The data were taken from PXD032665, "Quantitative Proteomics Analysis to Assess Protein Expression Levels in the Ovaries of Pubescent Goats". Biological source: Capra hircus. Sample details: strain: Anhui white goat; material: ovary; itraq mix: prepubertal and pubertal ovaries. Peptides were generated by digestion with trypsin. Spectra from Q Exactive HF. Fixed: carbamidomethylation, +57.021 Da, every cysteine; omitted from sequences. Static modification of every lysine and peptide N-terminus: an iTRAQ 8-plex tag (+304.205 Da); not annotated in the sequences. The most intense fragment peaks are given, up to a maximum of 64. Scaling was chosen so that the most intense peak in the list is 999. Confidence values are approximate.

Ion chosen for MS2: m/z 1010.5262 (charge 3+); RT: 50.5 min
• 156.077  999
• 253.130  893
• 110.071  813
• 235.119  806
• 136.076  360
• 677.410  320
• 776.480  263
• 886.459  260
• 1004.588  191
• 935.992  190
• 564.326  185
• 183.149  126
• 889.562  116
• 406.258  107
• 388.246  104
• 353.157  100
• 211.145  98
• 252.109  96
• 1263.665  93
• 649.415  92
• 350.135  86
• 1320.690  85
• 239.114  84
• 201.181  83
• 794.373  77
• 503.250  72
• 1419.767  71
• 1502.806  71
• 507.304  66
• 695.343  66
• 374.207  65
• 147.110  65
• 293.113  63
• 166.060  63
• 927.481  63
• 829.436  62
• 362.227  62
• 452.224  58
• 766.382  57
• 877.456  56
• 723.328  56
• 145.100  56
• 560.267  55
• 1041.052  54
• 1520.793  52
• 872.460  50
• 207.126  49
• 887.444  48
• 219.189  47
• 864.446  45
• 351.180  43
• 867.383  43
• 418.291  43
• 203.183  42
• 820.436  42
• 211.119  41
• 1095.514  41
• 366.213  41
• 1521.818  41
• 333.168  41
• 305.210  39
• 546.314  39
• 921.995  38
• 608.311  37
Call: TTGIVLDSGDGVTHNVPIYEGYALPH
Reliability: 99%
Competing matches: -
PTMs: only the fixed ones
Error: +3.9 ppm
Bonds covered: 18 of 25
Observed mass: 3028.557 Da
Order not fixed by the main ion series: S8-D10, P17-I18, Y19-A23
Ions assigned:
- 156.077: y1 +H
- 253.130: y2 +P
- 366.213: y3 +L
- 406.258: b1 +T
- 507.304: b2 +T
- 564.326: b3 +G
- 677.410: b4 +I
- 776.480: b5 +V
- 889.562: b6 +L
- 1004.588: b7 +D
- 1263.665: b10 +SGD
- 1320.690: b11 +G
- 1419.767: b12 +V
- 1520.793: b13 +T
- 829.436: b14^2 +H
- 886.459: b15^2 +N
- 935.992: b16^2 +V
- 1041.052: b18^2 +PI
- 235.119: y2-H2O
- 546.314: b3-H2O
- 1502.806: b13-H2O
- 820.436: b14-H2O^2
- 877.456: b15-H2O^2
- 927.481: b16-NH3^2
- 649.415: a4
- 183.149: internal PI-CO
- 211.119: internal TH-CO
- 211.145: internal PI
- 239.114: internal TH
- 252.109: internal HN
- 293.113: internal YE
- 350.135: internal YEG
- 353.157: internal THN
- 374.207: internal PIY
- 452.224: internal VTHN
- 503.250: internal PIYE
- 560.267: internal PIYEG
- 723.328: internal PIYEGY
- 110.071: imm(H)
- 136.076: imm(Y)
- 305.210: cleaved tag